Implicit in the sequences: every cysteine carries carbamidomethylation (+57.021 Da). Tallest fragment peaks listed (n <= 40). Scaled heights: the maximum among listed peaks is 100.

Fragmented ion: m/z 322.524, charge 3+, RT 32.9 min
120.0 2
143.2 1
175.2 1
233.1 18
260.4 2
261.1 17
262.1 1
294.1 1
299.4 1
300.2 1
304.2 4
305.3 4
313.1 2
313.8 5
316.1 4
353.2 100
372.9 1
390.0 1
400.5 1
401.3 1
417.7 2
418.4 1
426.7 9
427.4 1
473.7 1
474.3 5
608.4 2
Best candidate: LFPPHNIK (95%)
Modified residues: none | Elemental formula: C47H72N12O10 | Theoretical neutral mass: 964.5494 Da | Matched intensity: 76% | Bond coverage: 2 of 7 | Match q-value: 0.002 | From protein: Uncharacterized isochorismatase family protein PncA (pncA, O32091) | Position in protein: 67-74 | Protein's organism: Bacillus subtilis | Neutral mass: 964.550 Da
Ions assigned: [(353.2, "y6++"), (426.7, "y7++"), (261.1, "b2"), (233.1, "a2"), (120.0, "imm. F")]

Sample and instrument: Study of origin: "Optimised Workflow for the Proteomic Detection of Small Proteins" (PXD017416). The analysed material came from Bacillus subtilis subsp. subtilis str. 168. Conditions of this sample: strain: 168 trp+; material: cells; extract: trypsin digest; method: LTQ Orbitrap Elite, CID. Protease: trypsin. Peptides were fragmented with CID. Low-resolution MS/MS; allow 0.5 m/z on fragment masses.